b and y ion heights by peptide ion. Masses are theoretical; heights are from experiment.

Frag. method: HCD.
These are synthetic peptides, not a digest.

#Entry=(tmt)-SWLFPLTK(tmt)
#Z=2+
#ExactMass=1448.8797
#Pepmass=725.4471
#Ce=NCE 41
mz;norm. int.;assignment
317.20;48.0;b1
376.28;29.0;y1
477.32;32.0;y2
503.28;65.0;b2
590.41;9.0;y3
616.37;69.0;b3
687.46;100.0;y4
763.43;40.0;b4
834.53;29.0;y5
947.61;7.0;y6
973.57;4.0;b6
1074.62;1.0;b7
1133.69;1.0;y7
//

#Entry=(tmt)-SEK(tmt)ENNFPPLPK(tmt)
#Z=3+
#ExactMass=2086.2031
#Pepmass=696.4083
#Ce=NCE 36
mz;norm. int.;assignment
237.17;2.0;y2^2
317.20;4.0;b1
342.24;1.0;y4^2
376.28;13.0;y1
390.76;39.0;y5^2
402.26;2.0;b3^2
446.24;4.0;b2
466.78;6.0;b4^2
473.33;100.0;y2
523.80;17.0;b5^2
580.82;96.0;b6^2
586.41;10.0;y3
654.35;86.0;b7^2
683.47;44.0;y4
702.88;19.0;b8^2
751.41;2.0;b9^2
780.52;62.0;y5
807.95;6.0;b10^2
821.49;2.0;y10^2
927.59;4.0;y6
1046.59;2.0;b5
1160.63;15.0;b6
1307.70;14.0;b7
//

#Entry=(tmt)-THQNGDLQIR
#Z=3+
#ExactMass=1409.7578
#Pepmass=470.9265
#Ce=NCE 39
mz;norm. int.;assignment
175.12;85.0;y1
234.64;18.0;b2^2
288.20;23.0;y2
298.67;31.0;b3^2
331.22;75.0;b1
355.69;13.0;b4^2
384.20;11.0;b5^2
416.26;38.0;y3
441.72;28.0;b6^2
468.28;100.0;b2
529.35;91.0;y4
644.37;14.0;y5
701.39;38.0;y6
815.44;36.0;y7
882.43;6.0;b6
943.50;4.0;y8
//

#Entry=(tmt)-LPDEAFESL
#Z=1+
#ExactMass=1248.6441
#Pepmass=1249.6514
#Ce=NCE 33
mz;norm. int.;assignment
219.13;2.0;y2
343.25;100.0;b1
440.31;3.0;b2
495.24;1.0;y4
555.33;59.0;b3
684.38;41.0;b4
755.41;36.0;b5
902.48;23.0;b6
907.40;17.0;y8
1031.52;28.0;b7
1118.56;11.0;b8
//

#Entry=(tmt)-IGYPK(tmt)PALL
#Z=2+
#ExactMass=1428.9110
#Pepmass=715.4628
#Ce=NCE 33
mz;norm. int.;assignment
245.19;3.0;y2
343.25;48.0;b1
400.28;22.0;b2
413.28;10.0;y4
434.30;2.0;y6^2
509.33;72.0;b5^2
557.85;4.0;b6^2
563.34;58.0;b3
593.37;69.0;b7^2
649.92;100.0;b8^2
660.39;2.0;b4
770.53;4.0;y5
867.59;59.0;y6
1017.65;6.0;b5
1030.65;6.0;y7
1087.67;30.0;y8
//

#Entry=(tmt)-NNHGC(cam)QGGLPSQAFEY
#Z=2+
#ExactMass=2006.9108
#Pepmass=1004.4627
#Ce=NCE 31
mz;norm. int.;assignment
182.08;4.0;y1
311.12;4.0;y2
458.26;7.0;b2
527.74;90.0;b8^2
584.28;100.0;b9^2
595.32;22.0;b3
632.81;7.0;b10^2
652.34;9.0;b4
676.32;13.0;b11^2
740.35;30.0;b12^2
775.87;49.0;b13^2
812.37;17.0;b5
841.37;28.0;y7
849.40;12.0;b14^2
940.43;42.0;b6
997.45;9.0;b7
1054.47;37.0;b8
1167.55;96.0;b9
//

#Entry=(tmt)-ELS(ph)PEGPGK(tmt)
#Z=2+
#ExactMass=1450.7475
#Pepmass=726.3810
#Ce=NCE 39
mz;norm. int.;assignment
359.21;100.0;b1
376.28;81.0;y1
433.30;7.0;y2
472.30;39.0;b2
530.35;47.0;y3
587.37;93.0;y4
716.41;14.0;y5
813.47;73.0;y6
//

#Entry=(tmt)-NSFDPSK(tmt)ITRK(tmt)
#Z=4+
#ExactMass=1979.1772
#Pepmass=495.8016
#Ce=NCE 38
mz;norm. int.;assignment
344.21;2.0;b1
376.28;2.0;y1
429.96;100.0;y7^3
431.25;4.0;b2
578.31;2.0;b3
644.43;1.0;y7^2
693.34;23.0;b4
//

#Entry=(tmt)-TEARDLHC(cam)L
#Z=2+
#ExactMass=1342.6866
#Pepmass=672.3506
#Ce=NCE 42
mz;norm. int.;assignment
292.13;65.4;y2
331.22;28.9;b1
344.20;11.5;b4^2
401.72;100.0;b5^2
429.19;75.0;y3
458.26;17.3;b6^2
460.26;44.2;b2
526.79;71.1;b7^2
531.30;21.2;b3
542.28;13.5;y4
606.80;15.4;b8^2
657.30;9.6;y5
687.40;9.6;b4
802.43;28.9;b5
813.40;7.7;y6
884.44;42.3;y7
915.51;9.6;b6
1013.48;7.7;y8
1052.57;5.8;b7
//